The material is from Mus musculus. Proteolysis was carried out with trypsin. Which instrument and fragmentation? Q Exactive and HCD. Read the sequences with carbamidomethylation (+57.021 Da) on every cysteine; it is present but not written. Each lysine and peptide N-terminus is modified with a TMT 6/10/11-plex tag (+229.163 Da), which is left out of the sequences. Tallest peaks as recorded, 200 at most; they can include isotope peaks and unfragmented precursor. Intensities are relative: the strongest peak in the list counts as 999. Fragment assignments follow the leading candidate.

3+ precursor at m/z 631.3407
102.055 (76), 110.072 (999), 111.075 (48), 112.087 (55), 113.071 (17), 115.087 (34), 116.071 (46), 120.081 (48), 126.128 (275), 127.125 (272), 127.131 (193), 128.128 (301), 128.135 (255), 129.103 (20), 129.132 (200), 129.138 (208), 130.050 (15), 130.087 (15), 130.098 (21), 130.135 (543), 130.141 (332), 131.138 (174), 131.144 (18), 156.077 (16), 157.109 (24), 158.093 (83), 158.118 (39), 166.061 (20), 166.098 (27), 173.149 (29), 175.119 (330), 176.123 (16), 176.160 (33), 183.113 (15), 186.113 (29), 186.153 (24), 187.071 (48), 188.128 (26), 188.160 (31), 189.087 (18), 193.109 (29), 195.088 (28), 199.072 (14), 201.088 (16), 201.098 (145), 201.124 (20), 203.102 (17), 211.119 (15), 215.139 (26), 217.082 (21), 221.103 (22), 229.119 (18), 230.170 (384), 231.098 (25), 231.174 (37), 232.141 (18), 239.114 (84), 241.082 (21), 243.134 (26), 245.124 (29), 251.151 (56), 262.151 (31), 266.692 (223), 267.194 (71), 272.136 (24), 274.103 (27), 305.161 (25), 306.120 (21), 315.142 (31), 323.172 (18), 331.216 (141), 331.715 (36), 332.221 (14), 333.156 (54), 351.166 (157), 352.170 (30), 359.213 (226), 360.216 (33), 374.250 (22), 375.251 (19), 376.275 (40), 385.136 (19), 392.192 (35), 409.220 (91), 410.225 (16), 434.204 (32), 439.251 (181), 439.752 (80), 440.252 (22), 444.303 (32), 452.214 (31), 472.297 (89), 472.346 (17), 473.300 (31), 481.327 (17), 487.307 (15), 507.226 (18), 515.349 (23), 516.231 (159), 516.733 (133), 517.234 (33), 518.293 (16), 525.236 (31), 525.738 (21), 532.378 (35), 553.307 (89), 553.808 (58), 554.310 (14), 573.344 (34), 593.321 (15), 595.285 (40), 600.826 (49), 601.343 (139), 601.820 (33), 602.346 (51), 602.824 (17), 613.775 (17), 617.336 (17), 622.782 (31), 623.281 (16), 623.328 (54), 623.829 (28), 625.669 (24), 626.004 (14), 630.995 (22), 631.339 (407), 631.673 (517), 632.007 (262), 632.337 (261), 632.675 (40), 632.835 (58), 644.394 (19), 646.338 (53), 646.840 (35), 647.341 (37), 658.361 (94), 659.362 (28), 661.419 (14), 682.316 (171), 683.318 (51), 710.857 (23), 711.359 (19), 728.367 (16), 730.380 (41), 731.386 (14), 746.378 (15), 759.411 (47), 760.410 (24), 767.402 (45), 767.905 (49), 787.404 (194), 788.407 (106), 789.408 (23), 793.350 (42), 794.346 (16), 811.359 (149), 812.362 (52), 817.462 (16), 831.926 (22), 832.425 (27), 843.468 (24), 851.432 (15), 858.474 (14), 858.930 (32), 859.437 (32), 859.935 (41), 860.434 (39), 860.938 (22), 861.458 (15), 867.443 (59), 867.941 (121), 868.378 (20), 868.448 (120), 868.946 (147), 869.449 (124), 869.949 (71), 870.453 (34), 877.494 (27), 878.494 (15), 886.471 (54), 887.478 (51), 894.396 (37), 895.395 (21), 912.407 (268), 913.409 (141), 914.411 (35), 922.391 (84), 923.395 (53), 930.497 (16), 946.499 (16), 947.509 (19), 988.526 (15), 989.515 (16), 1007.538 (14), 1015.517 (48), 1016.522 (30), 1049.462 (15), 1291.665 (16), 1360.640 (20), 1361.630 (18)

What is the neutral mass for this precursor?
Applying (m/z − 1.00728) × 3 yields 1891.000 Da.

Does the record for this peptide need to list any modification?
Yes. Mods: deamidation on Q10.

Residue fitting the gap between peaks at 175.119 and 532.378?
A residue mass of 357.258, that of lysine (K) with a TMT 6/10/11-plex tag, matches the observed gap of 357.259.

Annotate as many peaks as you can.
y1 +R = 175.119 | y2 +K = 532.378 | y2 2+ = 266.692 | y3 +Q[Deamidated] = 661.419 | y3 2+ = 331.216 | y5 +SE = 877.494 | y5 2+ = 439.251 | y7 2+ +VE = 553.307 | y9 +GE = 1291.665 | y9 2+ = 646.338 | y10 2+ +E = 710.857 | y11 2+ +L = 767.402 | b1 +E = 359.213 | b2 +L = 472.297 | b3 +E = 601.343 | b4 +G = 658.361 | b5 +E = 787.404 | b6 +V = 886.471 | b7 +E = 1015.517 | b10 +SEQ[Deamidated] = 1360.640 | y1-H2O = 157.109 | y1-NH3 = 158.093 | y2-NH3 = 515.349 | y3-NH3 = 644.394 | y6-H2O = 988.526 | y6-NH3 = 989.515 | a2 = 444.303 | a3 = 573.344 | a5 = 759.411 | a6 = 858.474 | precursor-NH3 3+ = 625.669 | precursor 3+ = 631.339 | precursor 2+ = 946.499 | imm(E) = 102.055 | imm(R-NH3) = 112.087 | whole tag = 230.170 | reporter ion = 126.128 | reporter ion = 127.125 | reporter ion = 127.131 | reporter ion = 128.128 | reporter ion = 128.135 | reporter ion = 129.132 | reporter ion = 129.138 | reporter ion = 130.135 | reporter ion = 130.141 | reporter ion = 131.138 | reporter ion = 131.144 | y1 M+1 = 176.123 | whole tag M+1 = 231.174 | y2 2+ M+1 = 267.194 | y3 2+ M+1 = 331.715 | b1 M+1 = 360.216 | y5 2+ M+1 = 439.752 | y5 2+ M+2 = 440.252 | b2 M+1 = 473.300 | y7 2+ M+1 = 553.808 | y7 2+ M+2 = 554.310 | b3 M+1 = 602.346 | precursor-NH3 3+ M+1 = 626.004 | precursor 3+ M+1 = 631.673 | precursor 3+ M+2 = 632.007 | precursor 3+ M+3 = 632.337 | y9 2+ M+1 = 646.840 | y9 2+ M+2 = 647.341 | b4 M+1 = 659.362 | y10 2+ M+1 = 711.359 | a5 M+1 = 760.410 | y11 2+ M+1 = 767.905 | b5 M+1 = 788.407 | b5 M+2 = 789.408 | y5 M+1 = 878.494 | b6 M+1 = 887.478 | b7 M+1 = 1016.522

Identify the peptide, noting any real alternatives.
* ELEGEVESEQ[Deamidated]KR [99%]